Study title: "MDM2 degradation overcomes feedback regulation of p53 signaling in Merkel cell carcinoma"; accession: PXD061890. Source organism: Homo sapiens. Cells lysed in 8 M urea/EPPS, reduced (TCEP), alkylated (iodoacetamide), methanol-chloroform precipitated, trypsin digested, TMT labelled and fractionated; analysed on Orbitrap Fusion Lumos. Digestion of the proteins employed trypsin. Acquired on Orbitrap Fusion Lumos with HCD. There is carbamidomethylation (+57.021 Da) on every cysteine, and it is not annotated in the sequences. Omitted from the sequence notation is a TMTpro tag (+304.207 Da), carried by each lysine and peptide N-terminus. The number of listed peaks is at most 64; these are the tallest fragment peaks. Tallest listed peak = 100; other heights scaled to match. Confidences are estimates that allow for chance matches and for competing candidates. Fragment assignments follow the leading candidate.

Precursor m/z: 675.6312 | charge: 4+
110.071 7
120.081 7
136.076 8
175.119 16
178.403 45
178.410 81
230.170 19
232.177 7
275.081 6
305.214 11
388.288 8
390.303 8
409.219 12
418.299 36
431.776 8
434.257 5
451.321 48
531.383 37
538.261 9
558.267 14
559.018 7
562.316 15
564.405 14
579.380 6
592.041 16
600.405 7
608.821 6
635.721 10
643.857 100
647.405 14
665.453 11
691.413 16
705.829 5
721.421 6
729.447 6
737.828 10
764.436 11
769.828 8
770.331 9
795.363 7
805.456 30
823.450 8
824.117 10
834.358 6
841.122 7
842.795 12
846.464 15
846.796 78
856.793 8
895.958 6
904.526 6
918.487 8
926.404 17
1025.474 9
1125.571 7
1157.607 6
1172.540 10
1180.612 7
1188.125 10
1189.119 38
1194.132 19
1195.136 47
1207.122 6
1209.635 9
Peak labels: 175.119 = y1+ +R; 409.219 = y3+ +FS; 538.261 = y4+ +E; 795.363 = y6+ +QE; 926.404 = y7+ +M; 1025.474 = y8+ +V; 1172.540 = y9+ +F; 895.958 = y12++ +GEK; 559.018 = b7+++; 592.041 = b8+++ +V; 635.721 = b9+++ +M; 721.421 = b11+++ +QE; 764.436 = b12+++ +E; 120.081 = imm F; 305.214 = intact tag
Candidate peptides:
1. TAKGEKFVMQEEFSR, probability 0.90
Modified residues: only the fixed ones; Molecular formula: C102[13C]21H198N24[15N]6O34S; Matched intensity: 15%; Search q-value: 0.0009; Order not fixed by the main ion series: T1-K3, G4-K6, Q10-E11, F13-S14